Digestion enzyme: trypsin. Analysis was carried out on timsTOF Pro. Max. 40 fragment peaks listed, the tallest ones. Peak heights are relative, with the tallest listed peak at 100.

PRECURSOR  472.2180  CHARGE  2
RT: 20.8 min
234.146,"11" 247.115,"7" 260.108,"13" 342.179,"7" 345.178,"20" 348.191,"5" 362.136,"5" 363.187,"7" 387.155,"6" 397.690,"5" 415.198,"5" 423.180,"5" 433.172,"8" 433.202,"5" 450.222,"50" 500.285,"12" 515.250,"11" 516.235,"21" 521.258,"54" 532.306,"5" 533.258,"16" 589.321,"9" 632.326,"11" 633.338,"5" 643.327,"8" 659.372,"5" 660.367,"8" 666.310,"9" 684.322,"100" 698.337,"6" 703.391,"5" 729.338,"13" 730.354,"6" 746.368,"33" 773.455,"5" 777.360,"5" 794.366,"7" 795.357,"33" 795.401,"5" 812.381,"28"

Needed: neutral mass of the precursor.
Multiplying (m/z − 1.00728) by 2 gives a neutral mass of 942.421 Da.

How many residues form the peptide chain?
It contains 8 residues.

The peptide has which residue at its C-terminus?
Lysine (K).

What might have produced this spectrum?
MQYASESK (confidence 99%)

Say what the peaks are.
234.146: y2
260.108: b2
345.178: y3-H2O
363.187: y3
397.690: y7-H2O 2+
450.222: y4
521.258: y5
666.310: y6-H2O
684.322: y6
794.366: y7-H2O
795.357: y7-NH3
812.381: y7

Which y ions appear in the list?
y2, y3, y4, y5, y6 and y7.